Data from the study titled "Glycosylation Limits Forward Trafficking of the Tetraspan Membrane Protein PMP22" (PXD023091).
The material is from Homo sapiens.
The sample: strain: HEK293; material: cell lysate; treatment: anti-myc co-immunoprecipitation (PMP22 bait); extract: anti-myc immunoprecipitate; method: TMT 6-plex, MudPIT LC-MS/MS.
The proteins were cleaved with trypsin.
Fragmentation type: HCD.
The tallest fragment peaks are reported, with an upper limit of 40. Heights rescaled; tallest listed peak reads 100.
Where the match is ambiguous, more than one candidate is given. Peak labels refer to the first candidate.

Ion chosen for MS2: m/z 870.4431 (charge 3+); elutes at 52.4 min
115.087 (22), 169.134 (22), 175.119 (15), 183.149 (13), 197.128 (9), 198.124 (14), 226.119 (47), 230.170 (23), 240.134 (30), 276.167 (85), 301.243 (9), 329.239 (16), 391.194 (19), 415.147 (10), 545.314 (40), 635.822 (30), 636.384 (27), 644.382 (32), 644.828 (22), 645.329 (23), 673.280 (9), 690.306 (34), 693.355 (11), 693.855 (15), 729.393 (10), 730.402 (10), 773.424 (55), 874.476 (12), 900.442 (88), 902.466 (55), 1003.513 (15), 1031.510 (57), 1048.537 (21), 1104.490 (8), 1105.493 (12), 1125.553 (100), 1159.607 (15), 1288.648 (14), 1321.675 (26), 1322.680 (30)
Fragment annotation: 175.12 y1; 276.17 y2; 391.19 y3; 690.31 y6; 900.44 y8; 1125.55 y10; 1321.68 y12; 1159.61 b8; 1288.65 b9; 644.83 b9^2; 693.36 b10^2; 673.28 y6-NH3; 635.82 b9-H2O^2; 169.13 internal-PV-CO; 197.13 internal-PV; 198.12 internal-PQ-CO; 226.12 internal-PQ; 415.15 internal-PSDD; 230.17 tag ion; 645.33 b9^2 13C; 693.86 b10^2 13C; 1322.68 y12 13C
Candidates, best first:
#1 VSEVEEEK(+229.16)EPVPQPLPSDDTR, probability 0.90
Formula: C109[13C]4H182N27[15N]O42 | Monoisotopic mass: 2608.3071 Da | Matched intensity: 60% | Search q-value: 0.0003 | Organism: Homo sapiens | Neutral mass: 2608.307 Da | Order not fixed by the main ion series: V1-K8, P12-Q13, P14-L15, P16-D18